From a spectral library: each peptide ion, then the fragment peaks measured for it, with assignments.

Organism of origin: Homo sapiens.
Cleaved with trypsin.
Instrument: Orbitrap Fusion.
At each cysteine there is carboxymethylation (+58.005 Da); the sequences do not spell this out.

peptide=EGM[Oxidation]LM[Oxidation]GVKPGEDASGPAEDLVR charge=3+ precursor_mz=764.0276
118.097 6
119.367 8
124.517 10
129.103 15
136.075 11
148.106 8
159.076 10 a2
173.495 100
175.118 13 y1
178.843 10
187.074 13 b2
194.196 9
226.121 19 int(GPA)
244.507 11
258.108 14
288.599 11
316.098 41 b3-H2O
323.126 33
351.125 14
387.275 17 y3
400.222 40 y7++
428.733 18 y8++
429.184 20 b4-H2O
482.426 18
482.513 19
482.582 18
502.303 18 y4
575.757 14
576.228 13 b5-H2O
702.380 19 y6
704.309 17
706.840 21 y14++
707.335 24 y14++ isotope
711.862 13
729.011 12
746.383 14
753.356 13
757.417 15
770.893 30 y15++
799.436 48 y7
848.940 14 y17++
849.432 24
856.458 51 y8
922.456 42 y18++
943.490 52 y9
1014.532 16 y10
1096.548 15
1177.525 47
Probability: 99%

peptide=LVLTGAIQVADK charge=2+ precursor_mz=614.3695
110.072 10
114.392 6
114.556 8
115.087 15
120.081 29
126.051 7
129.102 42 y1-H2O
130.086 11 y1-NH3
134.762 7
136.076 20
143.082 11
147.044 8
147.113 17 y1
157.133 8
159.076 10 int(TG)
159.091 9
159.474 8
168.077 10
169.135 8
173.129 13
173.493 86
175.119 25
185.165 100 a2
187.108 9
187.144 19 int(LT-CO)
201.125 12
213.160 67 b2
215.140 22 int(LT)
244.165 11
262.145 10 y2
284.124 15
381.508 11
391.206 10
397.210 12
428.999 10
432.248 14 y4
468.248 13
481.183 11
505.612 9
560.309 16 y5
561.801 22
642.394 16
691.685 12
691.851 19
692.363 37
701.341 11
744.432 13 y7
801.452 68 y8
819.406 11
819.893 14
869.514 22
902.501 78 y9
998.570 13 y10-NH3
1015.586 61 y10
Probability: 99%

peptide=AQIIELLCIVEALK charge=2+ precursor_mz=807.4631
113.882 3
120.081 6
129.103 6 y1-H2O
129.976 3
130.066 3
130.086 5 y1-NH3
136.075 3
141.138 3
141.212 3
147.113 6 y1
148.991 3
149.005 14
149.028 13
149.042 4
149.058 3
156.630 4
166.050 6
173.408 3
173.430 6
173.452 9
173.506 16
173.525 7
173.551 3
173.571 3
183.077 26 b2-NH3
199.181 12 int(II-CO)
200.103 100 b2
227.177 10 int(II)
242.150 4 int(QI)
243.134 7 int(IE)
260.198 7 y2
268.168 6
296.161 5 b3-NH3
313.188 51 b3
331.236 7 y3
356.220 11 int(IIE)
398.273 4
426.272 7 b4
442.230 6
460.281 12 y4
469.307 7 int(IIEL)
517.243 5
555.316 10 b5
559.351 10 y5
616.310 6
630.323 7
668.401 7 b6
672.432 5 y6
687.331 5
767.376 5
833.448 34 y7
929.486 5
946.533 32 y8
997.241 5
997.464 6
1042.552 5
1059.621 26 y9
1188.662 41 y10
1301.747 26 y11
1388.169 5
1414.822 12 y12
Probability: 99%